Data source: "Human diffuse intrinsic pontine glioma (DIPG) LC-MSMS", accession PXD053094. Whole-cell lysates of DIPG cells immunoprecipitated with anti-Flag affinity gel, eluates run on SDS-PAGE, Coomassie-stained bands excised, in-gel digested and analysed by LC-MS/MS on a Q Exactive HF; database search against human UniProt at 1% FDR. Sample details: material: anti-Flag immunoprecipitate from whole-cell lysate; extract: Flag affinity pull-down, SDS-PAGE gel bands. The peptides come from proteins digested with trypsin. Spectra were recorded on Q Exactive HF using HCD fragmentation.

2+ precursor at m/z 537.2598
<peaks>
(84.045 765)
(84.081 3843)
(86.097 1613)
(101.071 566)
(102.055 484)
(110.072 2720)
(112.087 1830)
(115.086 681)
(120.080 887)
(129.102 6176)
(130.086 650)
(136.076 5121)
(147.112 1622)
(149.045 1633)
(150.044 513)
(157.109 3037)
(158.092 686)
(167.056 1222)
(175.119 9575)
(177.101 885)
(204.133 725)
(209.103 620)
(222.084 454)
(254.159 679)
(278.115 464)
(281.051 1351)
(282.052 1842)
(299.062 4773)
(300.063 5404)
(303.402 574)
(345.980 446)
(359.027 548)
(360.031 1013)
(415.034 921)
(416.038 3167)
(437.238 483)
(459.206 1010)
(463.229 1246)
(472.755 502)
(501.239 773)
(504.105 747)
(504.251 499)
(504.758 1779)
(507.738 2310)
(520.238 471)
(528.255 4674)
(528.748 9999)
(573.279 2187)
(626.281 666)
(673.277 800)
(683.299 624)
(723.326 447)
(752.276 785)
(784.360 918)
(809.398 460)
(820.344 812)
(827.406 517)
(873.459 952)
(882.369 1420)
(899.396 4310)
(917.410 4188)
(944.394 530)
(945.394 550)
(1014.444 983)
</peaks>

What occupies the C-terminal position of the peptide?
R, that is, arginine.

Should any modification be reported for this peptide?
Yes. Reportable: carbamidomethylation on D4.

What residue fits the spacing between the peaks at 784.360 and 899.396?
Here the gap is 115.036, a match for aspartate (D) with its residue mass of 115.027.

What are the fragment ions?
p-NH3^2 (528.748) | y1 (175.119) | p-H2O^2 (528.255) | b7 (899.396) | y7 (917.410) | y1-H2O (157.109) | b4 (573.279) | imm R-NH3 (112.087) | b7-NH3 (882.369) | y7^2 (459.206) | b6 (784.360) | imm F (120.080) | y6 (820.344) | y5 (673.277) | y4 (501.239) | y1-NH3 (158.092) | b2 (254.159)

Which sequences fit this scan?
  RPFD[Carbamidomethyl]PNDR [0.90]

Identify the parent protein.
Serine/arginine-rich splicing factor 7 (SRSF7, Q16629), residues 98 to 105.

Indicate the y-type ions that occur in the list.
y1, y4, y5, y6 and y7.

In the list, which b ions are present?
b2, b4, b6 and b7.